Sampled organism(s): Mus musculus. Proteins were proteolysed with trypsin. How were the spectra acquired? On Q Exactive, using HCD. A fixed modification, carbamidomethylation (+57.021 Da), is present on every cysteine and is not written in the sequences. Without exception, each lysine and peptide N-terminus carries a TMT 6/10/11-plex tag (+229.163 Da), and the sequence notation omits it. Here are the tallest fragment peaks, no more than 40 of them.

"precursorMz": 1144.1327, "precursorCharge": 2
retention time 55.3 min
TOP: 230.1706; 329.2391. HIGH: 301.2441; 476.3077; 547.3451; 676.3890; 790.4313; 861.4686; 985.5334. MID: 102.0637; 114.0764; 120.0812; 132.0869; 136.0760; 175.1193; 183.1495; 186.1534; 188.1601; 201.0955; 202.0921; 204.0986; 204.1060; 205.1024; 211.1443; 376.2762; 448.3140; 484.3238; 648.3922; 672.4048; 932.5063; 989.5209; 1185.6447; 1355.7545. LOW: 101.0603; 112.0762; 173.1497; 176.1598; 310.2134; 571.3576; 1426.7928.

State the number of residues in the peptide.
The peptide has 20 residues.

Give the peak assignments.
y1 = 175.1193; y4 = 484.3238; y5 = 571.3576; y6 = 672.4048; y9 = 985.5334; y11 = 1185.6447; y13 = 1355.7545; y14 = 1426.7928; b1 = 329.2391; b2 = 476.3077; b3 = 547.3451; b4 = 676.3890; b5 = 790.4313; b6 = 861.4686; b7 = 932.5063; b8 = 989.5209; a1 = 301.2441; a2 = 448.3140; a4 = 648.3922; internal LP-CO = 183.1495; internal LP = 211.1443; internal PLV = 310.2134; imm F = 120.0812; whole tag = 230.1706

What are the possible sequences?
VFAENAAGLSLPSETSPLVR
Confidence: very high

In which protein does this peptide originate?
Titin (Ttn, A2ASS6), residues 27846 to 27865.

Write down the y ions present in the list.
y1, y4, y5, y6, y9, y11, y13 and y14.

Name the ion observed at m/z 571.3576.
m/z 571.3576 is y5: the last 5 residues (SPLVR), charge 1+.

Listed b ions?
b1, b2, b3, b4, b5, b6, b7 and b8.